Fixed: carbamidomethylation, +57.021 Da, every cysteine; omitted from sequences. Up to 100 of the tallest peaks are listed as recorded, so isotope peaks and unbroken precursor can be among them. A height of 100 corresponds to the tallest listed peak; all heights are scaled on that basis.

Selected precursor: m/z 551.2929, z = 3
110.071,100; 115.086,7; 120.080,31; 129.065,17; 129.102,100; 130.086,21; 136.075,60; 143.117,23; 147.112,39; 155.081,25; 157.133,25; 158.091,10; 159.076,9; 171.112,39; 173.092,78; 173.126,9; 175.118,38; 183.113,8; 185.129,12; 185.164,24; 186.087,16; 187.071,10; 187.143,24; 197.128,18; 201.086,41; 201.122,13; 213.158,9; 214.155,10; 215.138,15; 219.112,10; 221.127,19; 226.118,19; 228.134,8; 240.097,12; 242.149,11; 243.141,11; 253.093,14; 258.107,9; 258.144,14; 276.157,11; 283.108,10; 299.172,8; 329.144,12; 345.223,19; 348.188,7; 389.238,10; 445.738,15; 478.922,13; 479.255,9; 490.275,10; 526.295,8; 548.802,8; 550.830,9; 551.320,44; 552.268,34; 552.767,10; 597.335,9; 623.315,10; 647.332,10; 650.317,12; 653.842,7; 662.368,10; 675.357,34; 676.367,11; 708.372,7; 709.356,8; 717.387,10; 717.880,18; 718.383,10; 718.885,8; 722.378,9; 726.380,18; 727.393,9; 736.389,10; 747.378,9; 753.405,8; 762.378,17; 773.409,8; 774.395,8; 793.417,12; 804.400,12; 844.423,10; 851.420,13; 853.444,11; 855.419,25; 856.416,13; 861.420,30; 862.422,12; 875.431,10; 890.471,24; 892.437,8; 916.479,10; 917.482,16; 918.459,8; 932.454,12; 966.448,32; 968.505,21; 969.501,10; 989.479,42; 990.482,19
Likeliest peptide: AEQLNKLEEAHLEK
Confidence in the match: 99%
Close rivals: none
Mods: none
Mass error: -0.5 ppm
Explained intensity: 35%
Bonds covered: 11 of 13
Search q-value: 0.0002
Neutral mass: 1650.857 Da
Stretches of unproven order: A1-E2, L4-N5
Explained peaks:
imm. H 110.071
y1-H2O 129.102
y1-NH3 130.086
y1 147.112
a2 173.092
b2 201.086
y2-H2O 258.144
y2 276.157
y5++ 299.172
b3 329.144
y3 389.238
y4 526.295
y9++ 548.802
y5 597.335
b11-H2O++ 623.315
y11-NH3++ 653.842
y11++ 662.368
y6-H2O 708.372
y6-NH3 709.356
y12-H2O++ 717.387
y12-NH3++ 717.880
y12-NH3++ iso1 718.383
y12-NH3++ iso2 718.885
y6 726.380
y7 855.419
y7 iso1 856.416
y8 968.505
y8 iso1 969.501

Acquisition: Conditions of this sample: organism: human gut metagenome; material: feces (ex vivo cultured gut microbiota). Digestion: trypsin. Acquired on Orbitrap Exploris 480 with HCD.